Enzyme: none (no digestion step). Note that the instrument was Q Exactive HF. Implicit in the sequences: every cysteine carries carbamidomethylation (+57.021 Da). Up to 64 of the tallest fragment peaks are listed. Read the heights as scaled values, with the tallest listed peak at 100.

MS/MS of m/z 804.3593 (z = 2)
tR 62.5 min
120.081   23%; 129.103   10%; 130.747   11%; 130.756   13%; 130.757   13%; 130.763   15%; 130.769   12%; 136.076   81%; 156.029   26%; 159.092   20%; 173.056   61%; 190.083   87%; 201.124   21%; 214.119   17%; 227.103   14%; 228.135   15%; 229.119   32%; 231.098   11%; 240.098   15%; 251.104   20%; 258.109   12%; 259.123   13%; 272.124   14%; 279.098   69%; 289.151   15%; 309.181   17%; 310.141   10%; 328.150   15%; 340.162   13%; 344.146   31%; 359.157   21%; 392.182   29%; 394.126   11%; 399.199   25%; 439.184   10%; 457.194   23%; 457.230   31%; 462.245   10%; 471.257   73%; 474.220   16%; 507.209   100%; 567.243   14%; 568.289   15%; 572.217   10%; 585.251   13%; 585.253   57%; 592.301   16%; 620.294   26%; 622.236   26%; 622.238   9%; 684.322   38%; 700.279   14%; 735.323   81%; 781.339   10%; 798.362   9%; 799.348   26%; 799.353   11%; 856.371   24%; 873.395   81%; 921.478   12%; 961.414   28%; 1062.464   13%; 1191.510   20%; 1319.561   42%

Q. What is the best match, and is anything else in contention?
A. YDIDLDPETEQVNG (confidence 99%)

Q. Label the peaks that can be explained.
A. b4 = 507.209; y2 = 190.083; Y immonium = 136.076; b6 = 735.323; y8 = 873.395; b2 = 279.098; y2-NH3 = 173.056; internal PETEQ = 585.253; b11 = 1319.561; internal PETEQV = 684.322; internal DI = 229.119; internal DIDL = 457.230; internal DID = 344.146; b3 = 392.182; b8 = 961.414; b5 = 620.294; y4-H2O = 399.199; y8-NH3 = 856.371; internal PETE = 457.194; internal DI-CO = 201.124; internal TEQ = 359.157; b10 = 1191.510; a2 = 251.104; internal VN = 214.119; a5 = 592.301; y3 = 289.151; internal EQ-H2O = 240.098; internal QV = 228.135; internal PET = 328.150; internal PE = 227.103; y3-NH3 = 272.124; b9 = 1062.464; internal EQ = 258.109; internal ET = 231.098; internal PET-H2O = 310.141

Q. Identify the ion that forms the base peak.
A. The peak at m/z 507.209 belongs to b4, i.e. the first 4 residues (YDID), charge 1+.

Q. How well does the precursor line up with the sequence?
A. Error +2.6 ppm vs. calculated m/z 804.3572.

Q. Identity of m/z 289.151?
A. m/z 289.151 corresponds to y3, i.e. the last 3 residues (VNG), charge 1+.